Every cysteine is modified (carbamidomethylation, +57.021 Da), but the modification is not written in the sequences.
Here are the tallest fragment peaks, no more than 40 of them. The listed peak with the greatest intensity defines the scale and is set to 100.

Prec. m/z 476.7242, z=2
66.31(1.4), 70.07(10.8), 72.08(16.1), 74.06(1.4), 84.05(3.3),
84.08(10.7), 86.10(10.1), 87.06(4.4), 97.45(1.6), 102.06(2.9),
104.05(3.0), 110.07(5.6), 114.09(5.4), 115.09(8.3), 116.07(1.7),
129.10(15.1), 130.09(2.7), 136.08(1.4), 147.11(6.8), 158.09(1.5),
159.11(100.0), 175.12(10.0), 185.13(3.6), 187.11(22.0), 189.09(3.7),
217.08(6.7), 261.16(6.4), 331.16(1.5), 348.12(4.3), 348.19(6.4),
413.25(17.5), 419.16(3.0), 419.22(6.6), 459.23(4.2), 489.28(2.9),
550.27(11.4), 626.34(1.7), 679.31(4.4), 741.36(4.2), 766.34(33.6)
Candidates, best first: {"SVSEMASNK": "firm"}
Modified residues: none; Calculated monoisotopic mass: 951.4331 Da; Mass error: +0.7 ppm; Matched intensity: 75%; Bond coverage: 7 of 8; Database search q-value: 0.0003; Precursor neutral mass: 951.434 Da; Residues the ladder does not order: S1-V2
What each peak is: 72.08 (imm V); 84.05 (imm E-H2O); 84.08 (imm K-NH3); 87.06 (imm N); 102.06 (imm E); 104.05 (imm M); 129.10 (y1-H2O); 130.09 (y1-NH3); 147.11 (y1); 159.11 (a2); 187.11 (b2); 189.09 (internal-SE-CO); 217.08 (internal-SE); 261.16 (y2); 331.16 (y3-NH3); 348.12 (internal-SEM); 348.19 (y3); 419.16 (internal-SEMA); 419.22 (y4); 550.27 (y5); 679.31 (y6); 766.34 (y7)

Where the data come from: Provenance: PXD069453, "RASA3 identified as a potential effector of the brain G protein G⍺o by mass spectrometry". In terms of species, the sample is from Mus musculus. Digested with trypsin. The mass spectrometer used for acquisition was Q Exactive Plus.